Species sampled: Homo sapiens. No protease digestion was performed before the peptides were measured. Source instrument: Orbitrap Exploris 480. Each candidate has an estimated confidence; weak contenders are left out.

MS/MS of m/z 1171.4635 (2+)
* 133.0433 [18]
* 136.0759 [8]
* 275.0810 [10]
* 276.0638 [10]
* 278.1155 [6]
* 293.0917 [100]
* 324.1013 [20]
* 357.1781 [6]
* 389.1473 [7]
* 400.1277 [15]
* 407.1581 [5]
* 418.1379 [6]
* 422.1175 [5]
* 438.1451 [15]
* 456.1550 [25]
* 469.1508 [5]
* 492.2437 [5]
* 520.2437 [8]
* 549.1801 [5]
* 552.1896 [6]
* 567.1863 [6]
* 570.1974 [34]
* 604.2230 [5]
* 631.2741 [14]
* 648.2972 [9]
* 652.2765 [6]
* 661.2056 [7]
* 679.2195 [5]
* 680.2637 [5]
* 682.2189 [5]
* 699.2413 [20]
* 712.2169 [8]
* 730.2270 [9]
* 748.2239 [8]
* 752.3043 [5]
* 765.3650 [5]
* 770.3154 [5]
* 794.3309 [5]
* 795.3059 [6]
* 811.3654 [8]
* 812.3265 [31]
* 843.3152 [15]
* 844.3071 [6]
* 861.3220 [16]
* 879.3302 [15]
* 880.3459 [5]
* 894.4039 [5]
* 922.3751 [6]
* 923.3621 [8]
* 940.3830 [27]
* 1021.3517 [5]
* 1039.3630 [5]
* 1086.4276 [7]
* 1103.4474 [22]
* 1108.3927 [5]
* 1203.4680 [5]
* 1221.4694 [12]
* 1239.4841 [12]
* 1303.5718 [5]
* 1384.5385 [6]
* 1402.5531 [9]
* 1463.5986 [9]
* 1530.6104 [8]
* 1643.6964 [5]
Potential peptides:
1. EQC[Carbamidomethyl]C[Carbamidomethyl]TSIC[Carbamidomethyl]SLYQLENYC[Carbamidomethyl]N, probability 0.99
Molecular formula: C94H144N26O36S4 | Calculated monoisotopic mass: 2340.9119 Da | Precursor mass error: +0.2 ppm | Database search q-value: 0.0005 | Organism: Homo sapiens | Order taken from the database: E1-C3, C4-T5, S6-I7, S9-L10, C17-N18
Fragment assignments: 293.0917 = y2, 570.1974 = y4, 812.3265 = y6, 940.3830 = y7, 456.1550 = y3, 1103.4474 = y8, 324.1013 = internal-YC[Carbamidomethyl], 699.2413 = y5, 133.0433 = imm. C(cam), 861.3220 = b7-H2O, 438.1451 = y3-H2O, 400.1277 = b3-H2O, 879.3302 = b7, 1221.4694 = b10-H2O, 1239.4841 = b10, 276.0638 = y2-NH3, 275.0810 = y2-H2O, 1402.5531 = b11, 1463.5986 = y11, 923.3621 = y7-NH3, 520.2437 = internal-LENY, 136.0759 = imm. Y, 1530.6104 = b12, 1086.4276 = y8-NH3, 389.1473 = internal-ENY-H2O, 661.2056 = b5-H2O, 567.1863 = internal-ENYC[Carbamidomethyl], 418.1379 = b3, 922.3751 = y7-H2O, 1384.5385 = b11-H2O, 357.1781 = internal-LEN, 552.1896 = y4-H2O, 795.3059 = y6-NH3, 278.1155 = internal-NY, 1039.3630 = b8, 1303.5718 = y10, 492.2437 = internal-SLYQ, 1108.3927 = b9-H2O, 679.2195 = b5, 422.1175 = internal-C[Carbamidomethyl]C[Carbamidomethyl]T, 682.2189 = y5-NH3, 1643.6964 = b13, 1021.3517 = b8-H2O, 407.1581 = internal-ENY